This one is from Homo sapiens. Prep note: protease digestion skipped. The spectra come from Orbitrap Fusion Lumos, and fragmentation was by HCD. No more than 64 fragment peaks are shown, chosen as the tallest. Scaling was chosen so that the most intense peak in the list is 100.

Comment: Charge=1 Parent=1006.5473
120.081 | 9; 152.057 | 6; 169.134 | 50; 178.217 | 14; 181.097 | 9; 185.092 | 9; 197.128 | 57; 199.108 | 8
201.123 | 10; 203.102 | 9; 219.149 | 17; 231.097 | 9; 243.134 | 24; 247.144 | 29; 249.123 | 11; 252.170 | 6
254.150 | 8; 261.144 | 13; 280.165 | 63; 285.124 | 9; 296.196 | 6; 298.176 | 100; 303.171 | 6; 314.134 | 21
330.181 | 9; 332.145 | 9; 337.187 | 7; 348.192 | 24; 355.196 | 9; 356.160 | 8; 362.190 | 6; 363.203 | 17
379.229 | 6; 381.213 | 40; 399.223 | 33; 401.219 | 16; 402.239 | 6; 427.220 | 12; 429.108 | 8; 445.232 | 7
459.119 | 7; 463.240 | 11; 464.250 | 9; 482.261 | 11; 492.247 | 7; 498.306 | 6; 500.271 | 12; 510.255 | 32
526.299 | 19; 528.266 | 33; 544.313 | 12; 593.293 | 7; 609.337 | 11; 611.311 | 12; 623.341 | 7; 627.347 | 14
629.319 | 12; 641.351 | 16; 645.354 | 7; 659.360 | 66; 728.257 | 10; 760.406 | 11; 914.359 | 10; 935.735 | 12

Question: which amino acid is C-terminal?
It is leucine or isoleucine (L/I).

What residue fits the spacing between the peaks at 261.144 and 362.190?
Peak-to-peak difference 101.046; matches threonine (T), residue mass 101.048.

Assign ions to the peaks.
261.14,y2
362.19,y3
463.24,y4
659.36,y6
760.41,y7
247.14,b2
348.19,b3
544.31,b5
645.35,b6
243.13,y2-H2O
445.23,y4-H2O
641.35,y6-H2O
526.30,b5-H2O
627.35,b6-H2O
219.15,a2
280.17,int. TPV-H2O
298.18,int. TPV
314.13,int. TTE-H2O
332.15,int. TTE
399.22,int. TPVT
528.27,int. PVTTE
120.08,imm(F)

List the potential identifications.
VFTPVTTEI
Certainty: very strong, 99%
Other possibilities: none found

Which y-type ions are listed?
y2, y3, y4, y6 and y7.

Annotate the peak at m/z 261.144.
m/z: 261.144 | Ion: y2 | Description: the last 2 residues (EI), charge 1+